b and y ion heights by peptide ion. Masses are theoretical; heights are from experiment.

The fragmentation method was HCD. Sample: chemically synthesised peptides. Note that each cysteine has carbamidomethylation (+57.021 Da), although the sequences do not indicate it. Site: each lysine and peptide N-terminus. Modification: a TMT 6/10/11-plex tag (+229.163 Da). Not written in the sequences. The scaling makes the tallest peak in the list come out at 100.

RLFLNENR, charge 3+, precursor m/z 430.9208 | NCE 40
175.119=93 y1+
193.639=75 b1++
250.181=13 b2++
289.162=100 y2+
323.716=27 b3++
380.258=17 b4++
386.271=14 b1+
418.204=29 y3+
437.279=50 b5++
499.355=6 b2+
501.800=17 b6++
532.247=86 y4+
558.822=11 b7++
645.331=44 y5+
759.508=7 b4+
792.400=23 y6+
873.551=11 b5+
905.484=17 y7+

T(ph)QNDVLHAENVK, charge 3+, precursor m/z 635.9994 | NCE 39
376.276=100 y1+
411.184=19 b1+
463.766=47 y6++
475.344=40 y2+
520.309=4 y7++
539.243=3 b2+
559.266=14 b7++
569.843=3 y8++
589.387=59 y3+
594.784=5 b8++
653.286=7 b3+
659.306=2 b9++
684.378=1 y10++
716.327=2 b10++
718.430=75 y4+
768.313=57 b4+
789.467=94 y5+
867.381=37 b5+
926.526=19 y6+
980.465=35 b6+
1039.610=4 y7+

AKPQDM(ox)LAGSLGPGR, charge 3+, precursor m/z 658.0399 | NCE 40
175.119=13 y1+
232.140=1 y2+
301.207=17 b1+
329.193=7 y3+
329.736=23 b2++
378.263=1 b3++
386.215=13 y4+
442.292=11 b4++
499.299=17 y5+
499.805=100 b5++
573.323=8 b6++
586.331=6 y6+
629.865=4 b7++
643.352=25 y7+
658.465=8 b2+
665.384=3 b8++
693.894=2 b9++
714.389=30 y8+
737.410=3 b10++
827.473=15 y9+
974.509=2 y10+
998.604=4 b5+
1314.647=1 y13+

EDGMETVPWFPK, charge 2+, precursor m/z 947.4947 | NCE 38
359.213=11 b1+
376.276=17 y1+
473.328=100 y2+
474.240=25 b2+
531.261=8 b3+
620.397=16 y3+
662.302=8 b4+
791.344=15 b5+
806.476=2 y4+
892.392=24 b6+
903.529=17 y5+
991.460=16 b7+
1088.513=1 b8+
1274.592=1 b9+

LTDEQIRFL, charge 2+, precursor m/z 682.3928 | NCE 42
132.102=4 y1+
279.170=20 y2+
343.254=47 b1+
435.271=17 y3+
444.302=21 b2+
511.269=2 y8++
543.311=19 b7++
548.355=9 y4+
559.329=100 b3+
616.845=2 b8++
676.414=18 y5+
688.371=56 b4+
805.457=55 y6+
816.430=59 b5+
920.484=5 y7+
929.514=12 b6+
1021.531=18 y8+